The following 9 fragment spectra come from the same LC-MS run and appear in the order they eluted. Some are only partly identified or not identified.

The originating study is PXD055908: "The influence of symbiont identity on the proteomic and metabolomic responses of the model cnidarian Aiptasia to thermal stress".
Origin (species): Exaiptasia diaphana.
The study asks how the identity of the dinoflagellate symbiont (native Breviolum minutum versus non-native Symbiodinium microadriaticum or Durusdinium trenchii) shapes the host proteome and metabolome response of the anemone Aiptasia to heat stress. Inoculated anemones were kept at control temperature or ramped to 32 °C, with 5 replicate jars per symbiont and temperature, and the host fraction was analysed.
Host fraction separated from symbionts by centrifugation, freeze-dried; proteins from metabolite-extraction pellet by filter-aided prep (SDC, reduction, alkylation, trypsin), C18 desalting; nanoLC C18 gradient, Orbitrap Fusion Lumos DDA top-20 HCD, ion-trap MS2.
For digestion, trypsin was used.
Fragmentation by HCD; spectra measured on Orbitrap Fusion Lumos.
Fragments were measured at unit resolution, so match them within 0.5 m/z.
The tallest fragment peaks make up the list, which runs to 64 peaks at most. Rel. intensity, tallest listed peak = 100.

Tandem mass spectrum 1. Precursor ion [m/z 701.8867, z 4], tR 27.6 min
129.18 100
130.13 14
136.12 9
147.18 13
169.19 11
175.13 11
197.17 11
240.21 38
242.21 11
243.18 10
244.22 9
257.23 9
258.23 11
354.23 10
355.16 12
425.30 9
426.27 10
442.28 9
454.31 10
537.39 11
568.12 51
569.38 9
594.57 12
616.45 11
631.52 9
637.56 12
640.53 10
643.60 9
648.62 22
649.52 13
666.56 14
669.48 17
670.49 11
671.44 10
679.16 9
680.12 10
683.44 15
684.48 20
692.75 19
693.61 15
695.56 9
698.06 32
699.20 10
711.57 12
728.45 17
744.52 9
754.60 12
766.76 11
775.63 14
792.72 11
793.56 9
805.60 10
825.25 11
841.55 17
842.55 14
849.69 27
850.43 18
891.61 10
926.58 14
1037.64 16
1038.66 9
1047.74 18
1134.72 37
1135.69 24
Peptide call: EKPVKKPAEIEEYKPPVISVEHEK at M+1
Probability: 0.99
Calculated monoisotopic mass: 2802.5167 Da; Organism: Exaiptasia diaphana
Identified fragments: y(1)-H2O (129.18); immonium Y (136.12); y(1) (147.18); b(2)-H2O (240.21); b(2) (258.23); b(4) (454.31); y(10)++ (568.12); y(6) (728.45); y(7) (841.55); y(9) (1037.64); y(18)++ (1047.74); y(10) (1134.72); y(10) iso1 (1135.69)

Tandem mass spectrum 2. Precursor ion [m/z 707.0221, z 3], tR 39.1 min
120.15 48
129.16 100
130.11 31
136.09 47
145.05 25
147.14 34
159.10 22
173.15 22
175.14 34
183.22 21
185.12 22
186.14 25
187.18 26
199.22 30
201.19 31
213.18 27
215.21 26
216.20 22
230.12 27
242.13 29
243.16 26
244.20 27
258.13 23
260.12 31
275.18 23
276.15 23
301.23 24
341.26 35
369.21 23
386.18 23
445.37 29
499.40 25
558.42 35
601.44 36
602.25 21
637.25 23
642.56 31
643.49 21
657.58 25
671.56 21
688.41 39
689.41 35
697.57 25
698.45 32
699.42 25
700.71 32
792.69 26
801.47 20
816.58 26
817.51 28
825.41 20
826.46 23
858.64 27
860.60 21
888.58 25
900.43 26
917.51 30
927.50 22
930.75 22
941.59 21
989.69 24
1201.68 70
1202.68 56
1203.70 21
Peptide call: SGDGSINANTPDTAC[Carbamidomethyl]VLGIKK at M+1
Probability: 0.99
Calculated monoisotopic mass: 2117.0423 Da; Organism: Exaiptasia diaphana
Identified fragments: y(1)-H2O (129.16); b(2) (145.05); y(1) (147.14); b(3)-H2O (242.13); b(3) (260.12); y(2) (275.18); y(10)+++ (369.21); b(5)-H2O (386.18); y(4) (445.37); y(5) (558.42); y(11)++ (601.44); b(14)-H2O++ (642.56); y(6) (657.58); p-H2O+++ (700.71); y(15)++ (801.47); y(7) (817.51); y(8) (888.58); b(10)-NH3 (900.43); b(10) (917.51); y(9) (989.69); y(11) (1201.68); y(11) iso1 (1202.68)

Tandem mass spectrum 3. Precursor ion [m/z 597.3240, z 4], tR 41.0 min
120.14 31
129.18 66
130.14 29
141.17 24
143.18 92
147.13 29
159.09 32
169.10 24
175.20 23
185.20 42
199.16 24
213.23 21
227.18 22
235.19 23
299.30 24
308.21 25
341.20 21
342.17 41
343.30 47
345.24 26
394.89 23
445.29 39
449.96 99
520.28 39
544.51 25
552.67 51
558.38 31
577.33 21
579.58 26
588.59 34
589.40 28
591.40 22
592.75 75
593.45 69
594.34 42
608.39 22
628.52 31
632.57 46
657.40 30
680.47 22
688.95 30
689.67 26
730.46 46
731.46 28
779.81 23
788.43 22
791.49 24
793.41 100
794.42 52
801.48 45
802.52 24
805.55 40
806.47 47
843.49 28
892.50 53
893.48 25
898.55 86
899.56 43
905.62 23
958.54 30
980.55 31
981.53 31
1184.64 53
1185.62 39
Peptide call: not identified

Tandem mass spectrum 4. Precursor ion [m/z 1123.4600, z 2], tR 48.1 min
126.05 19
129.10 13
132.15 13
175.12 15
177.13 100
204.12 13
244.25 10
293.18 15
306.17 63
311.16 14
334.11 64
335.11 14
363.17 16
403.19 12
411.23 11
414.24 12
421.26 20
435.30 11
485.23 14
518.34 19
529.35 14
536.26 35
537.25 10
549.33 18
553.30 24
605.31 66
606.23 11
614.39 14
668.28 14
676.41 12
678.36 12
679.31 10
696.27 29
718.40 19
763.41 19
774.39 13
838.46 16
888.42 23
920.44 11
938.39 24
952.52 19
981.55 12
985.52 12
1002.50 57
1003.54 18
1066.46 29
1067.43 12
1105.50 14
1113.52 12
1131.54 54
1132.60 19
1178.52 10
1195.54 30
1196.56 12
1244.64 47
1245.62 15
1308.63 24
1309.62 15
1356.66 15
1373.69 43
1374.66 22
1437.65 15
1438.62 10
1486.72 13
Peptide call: [Carbamidomethyl]-FESDC[Carbamidomethyl]IELENNC[Carbamidomethyl]ENLM[Oxidation]R
Probability: 0.65
Other contenders: FE[Carbamidomethyl]SDC[Carbamidomethyl]IELENNC[Carbamidomethyl]ENLM[Oxidation]R [0.05]
Identified fragments for the first candidate: y(1) (175.12); a(1) (177.13); a(2) (306.17); b(2) (334.11); b(3)-H2O (403.19); b(3) (421.26); y(3) (435.30); b(4) (536.26); b(4) iso1 (537.25); y(4) (549.33); a(5) (668.28); y(5) (678.36); b(5) (696.27); y(6) (838.46); b(7)-H2O (920.44); b(7) (938.39); y(7) (952.52); y(8) (1066.46); y(8) iso1 (1067.43); y(9)-NH3 (1178.52); y(9) (1195.54); y(9) iso1 (1196.56); y(10) (1308.63); y(10) iso1 (1309.62); y(11) (1437.65); y(11) iso1 (1438.62)

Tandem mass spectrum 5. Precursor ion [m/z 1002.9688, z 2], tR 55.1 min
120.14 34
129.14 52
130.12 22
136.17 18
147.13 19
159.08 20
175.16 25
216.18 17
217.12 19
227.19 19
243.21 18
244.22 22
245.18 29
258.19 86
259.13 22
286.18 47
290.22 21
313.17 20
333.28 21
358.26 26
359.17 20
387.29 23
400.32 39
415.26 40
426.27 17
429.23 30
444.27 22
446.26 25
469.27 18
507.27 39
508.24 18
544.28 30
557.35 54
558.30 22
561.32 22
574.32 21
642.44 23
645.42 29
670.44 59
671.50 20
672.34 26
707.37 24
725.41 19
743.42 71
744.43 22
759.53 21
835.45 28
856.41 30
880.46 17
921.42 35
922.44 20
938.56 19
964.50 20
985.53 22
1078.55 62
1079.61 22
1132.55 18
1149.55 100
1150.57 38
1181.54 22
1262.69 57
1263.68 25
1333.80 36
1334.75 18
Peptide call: [Carbamidomethyl]-DLEEQALANEQTVNSMR
Probability: 0.65
Other contenders: D[Carbamidomethyl]LEEQALANEQTVNSMR [0.05]
Identified fragments for the first candidate: y(1) (175.16); a(2) (258.19); b(2) (286.18); a(3) (387.29); b(3) (415.26); y(4) (507.27); b(4) (544.28); b(5) (672.34); y(6) (707.37); b(6)-H2O (725.41); b(6) (743.42); b(6) iso1 (744.43); y(7) (835.45); b(7) (856.41); y(8) (964.50); y(9) (1078.55); y(9) iso1 (1079.61); y(10)-NH3 (1132.55); y(10) (1149.55); y(10) iso1 (1150.57); y(11) (1262.69); y(11) iso1 (1263.68); y(12) (1333.80); y(12) iso1 (1334.75)

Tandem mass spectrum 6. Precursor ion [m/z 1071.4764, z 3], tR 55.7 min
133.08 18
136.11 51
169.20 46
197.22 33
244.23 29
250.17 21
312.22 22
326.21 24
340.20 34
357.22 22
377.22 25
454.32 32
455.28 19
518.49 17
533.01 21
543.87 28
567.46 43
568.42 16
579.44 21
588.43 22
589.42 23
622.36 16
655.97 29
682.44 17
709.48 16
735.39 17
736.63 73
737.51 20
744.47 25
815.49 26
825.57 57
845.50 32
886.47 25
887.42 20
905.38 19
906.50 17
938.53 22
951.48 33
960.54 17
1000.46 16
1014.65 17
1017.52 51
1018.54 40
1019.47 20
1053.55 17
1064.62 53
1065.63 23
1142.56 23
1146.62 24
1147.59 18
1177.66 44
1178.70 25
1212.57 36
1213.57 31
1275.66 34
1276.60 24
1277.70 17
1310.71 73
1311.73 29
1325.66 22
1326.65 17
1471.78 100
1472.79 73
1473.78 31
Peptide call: LTC[Carbamidomethyl]TDNGDGTC[Carbamidomethyl]AVNYVPVEEGDYDIH[Carbamidomethyl]IK
Probability: 0.40
Identified fragments: immonium Y (136.11); b(2)-H2O (197.22); b(3)-H2O (357.22); y(3) (454.32); b(10)++ (518.49); y(4) (567.46); y(4) iso1 (568.42); y(5) (682.44); y(12)++ (736.63); y(6) (845.50); y(7) (960.54); y(8) (1017.52); y(8) iso1 (1018.54); y(9) (1146.62); y(9) iso1 (1147.59); y(10) (1275.66); y(10) iso1 (1276.60); y(12) (1471.78); y(12) iso1 (1472.79)

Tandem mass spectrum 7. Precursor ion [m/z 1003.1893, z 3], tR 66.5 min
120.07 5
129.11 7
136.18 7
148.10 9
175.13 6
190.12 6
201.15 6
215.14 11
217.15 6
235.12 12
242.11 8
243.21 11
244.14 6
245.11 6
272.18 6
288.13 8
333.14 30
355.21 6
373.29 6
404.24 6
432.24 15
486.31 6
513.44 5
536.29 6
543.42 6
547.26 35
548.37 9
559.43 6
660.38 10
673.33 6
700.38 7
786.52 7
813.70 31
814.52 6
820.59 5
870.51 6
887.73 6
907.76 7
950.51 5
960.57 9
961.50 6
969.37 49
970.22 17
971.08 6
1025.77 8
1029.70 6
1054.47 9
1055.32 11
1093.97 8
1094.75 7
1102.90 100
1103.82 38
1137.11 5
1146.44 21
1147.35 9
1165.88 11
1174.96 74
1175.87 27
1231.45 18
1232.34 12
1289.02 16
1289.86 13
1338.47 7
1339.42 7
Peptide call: [Carbamidomethyl]-C[Carbamidomethyl]DVDLGSPGIPVDVSELVGTLKRPSSPR
Probability: 0.70
Other contenders: C[Carbamidomethyl]D[Carbamidomethyl]VDLGSPGIPVDVSELVGTLKRPSSPR [0.20]
Organism: Exaiptasia diaphana
Identified fragments for the first candidate: y(1) (175.13); a(1) (190.12); b(2) (333.14); a(3) (404.24); b(3) (432.24); y(5) (543.42); b(4) (547.26); b(4) iso1 (548.37); b(5) (660.38); b(7)-H2O (786.52); y(15)++ (813.70); y(18)++ (969.37); y(20)++ (1054.47); y(21)-H2O++ (1093.97); y(21)++ (1102.90); y(22)++ or b(22)-H2O++ (1146.44); y(23)-H2O++ (1165.88); y(23)++ (1174.96); y(24)++ (1231.45); y(25)++ (1289.02); y(26)++ (1338.47)

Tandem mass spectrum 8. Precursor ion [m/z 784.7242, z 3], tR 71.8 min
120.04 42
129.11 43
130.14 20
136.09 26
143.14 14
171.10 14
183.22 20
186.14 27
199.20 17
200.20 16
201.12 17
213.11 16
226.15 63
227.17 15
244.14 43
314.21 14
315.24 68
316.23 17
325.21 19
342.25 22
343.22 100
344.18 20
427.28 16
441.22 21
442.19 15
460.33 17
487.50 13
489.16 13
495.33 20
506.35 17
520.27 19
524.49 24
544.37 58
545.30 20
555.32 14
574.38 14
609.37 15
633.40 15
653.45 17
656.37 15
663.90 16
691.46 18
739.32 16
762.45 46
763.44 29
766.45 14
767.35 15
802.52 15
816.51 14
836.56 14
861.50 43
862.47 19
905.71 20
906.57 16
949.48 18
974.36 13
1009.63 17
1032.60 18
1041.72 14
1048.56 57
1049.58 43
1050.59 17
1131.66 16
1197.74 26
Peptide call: [Carbamidomethyl]-FEADLEVLGSSVPDEVIYQGK
Probability: 0.70
Identified fragments: immonium F (120.04); y(1)-H2O (129.11); immonium Y (136.09); y(2)-H2O (186.14); y(3)-H2O (314.21); y(3)-NH3 (315.24); y(4) (495.33); b(4) (520.27); y(10)++ (574.38); b(5) (633.40); b(6) (762.45); b(6) iso1 (763.44); y(7) (836.56); b(7) (861.50); b(7) iso1 (862.47); b(8) or y(18)++ (974.36); y(9) (1048.56); y(9) iso1 (1049.58)

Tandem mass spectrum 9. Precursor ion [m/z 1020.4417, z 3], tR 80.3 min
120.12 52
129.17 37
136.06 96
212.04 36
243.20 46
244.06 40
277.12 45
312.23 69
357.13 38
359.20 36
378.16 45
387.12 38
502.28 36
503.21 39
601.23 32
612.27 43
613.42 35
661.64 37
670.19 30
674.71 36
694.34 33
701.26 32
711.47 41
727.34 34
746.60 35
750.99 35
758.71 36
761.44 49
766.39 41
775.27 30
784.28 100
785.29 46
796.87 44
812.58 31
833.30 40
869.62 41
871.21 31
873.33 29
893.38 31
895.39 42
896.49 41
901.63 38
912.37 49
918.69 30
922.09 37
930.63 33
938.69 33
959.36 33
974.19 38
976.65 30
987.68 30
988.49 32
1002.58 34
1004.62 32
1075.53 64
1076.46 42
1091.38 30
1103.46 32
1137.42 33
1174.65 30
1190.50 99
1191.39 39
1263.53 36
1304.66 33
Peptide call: IEPNFC[Carbamidomethyl]PEFEIESYLDYQGDSFC[Carbamidomethyl]AK at M+1
Probability: 0.99
Calculated monoisotopic mass: 3057.3048 Da
Identified fragments: immonium F (120.12); immonium Y (136.06); b(2) (243.20); a(3) (312.23); y(3) (378.16); b(5) (601.23); y(5) (612.27); y(6) (727.34); y(7) (784.28); y(7) iso1 (785.29); b(13)++ (796.87); y(8) (912.37); y(9) (1075.53); y(9) iso1 (1076.46); y(10) (1190.50); y(10) iso1 (1191.39); b(10) (1263.53)